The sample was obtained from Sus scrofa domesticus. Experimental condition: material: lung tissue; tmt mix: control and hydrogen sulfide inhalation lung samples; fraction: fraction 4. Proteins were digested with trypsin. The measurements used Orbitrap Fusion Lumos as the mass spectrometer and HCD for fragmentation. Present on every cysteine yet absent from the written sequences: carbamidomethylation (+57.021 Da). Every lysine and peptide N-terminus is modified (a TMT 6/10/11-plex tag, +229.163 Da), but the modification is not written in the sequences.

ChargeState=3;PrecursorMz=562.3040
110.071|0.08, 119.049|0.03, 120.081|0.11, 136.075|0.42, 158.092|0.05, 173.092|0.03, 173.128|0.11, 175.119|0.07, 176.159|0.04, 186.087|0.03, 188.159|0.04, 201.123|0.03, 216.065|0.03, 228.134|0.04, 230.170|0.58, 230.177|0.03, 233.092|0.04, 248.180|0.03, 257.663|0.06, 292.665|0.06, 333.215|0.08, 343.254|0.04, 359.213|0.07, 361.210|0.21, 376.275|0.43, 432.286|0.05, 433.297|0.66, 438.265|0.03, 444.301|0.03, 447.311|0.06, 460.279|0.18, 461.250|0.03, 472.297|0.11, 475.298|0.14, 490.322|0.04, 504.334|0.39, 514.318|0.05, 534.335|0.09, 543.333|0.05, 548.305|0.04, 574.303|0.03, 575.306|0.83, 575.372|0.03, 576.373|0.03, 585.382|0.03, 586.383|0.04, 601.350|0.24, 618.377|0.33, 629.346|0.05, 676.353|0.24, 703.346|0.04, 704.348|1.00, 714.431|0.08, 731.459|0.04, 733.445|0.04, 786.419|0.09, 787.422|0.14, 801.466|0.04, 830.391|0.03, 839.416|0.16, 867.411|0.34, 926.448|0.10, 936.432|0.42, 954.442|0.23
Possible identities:
#1 MVDEYSLNAGK 0.99
Calculated monoisotopic mass: 1683.8908 Da
Precursor mass error: -0.3 ppm
Cleavages seen: 10 of 10
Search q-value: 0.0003
Precursor neutral mass: 1683.890 Da
Residues the ladder does not order: none
Peaks accounted for: immonium Y = 136.075, int NA-CO = 158.092, int SL-CO = 173.128, int NA = 186.087, int SL = 201.123, int LN = 228.134, tag ion = 230.170, a1 = 333.215, b1 = 361.210, y1 = 376.275, a2 = 432.286, y2 = 433.297, b2 = 460.279, y3 = 504.334, b3 = 575.306, y4-NH3 = 601.350, y4 = 618.377, a4 = 676.353, b4 = 704.348, y5-NH3 = 714.431, y5 = 731.459, y6-NH3 = 801.466, a5 = 839.416, b5 = 867.411, a6 = 926.448, b6-H2O = 936.432, b6 = 954.442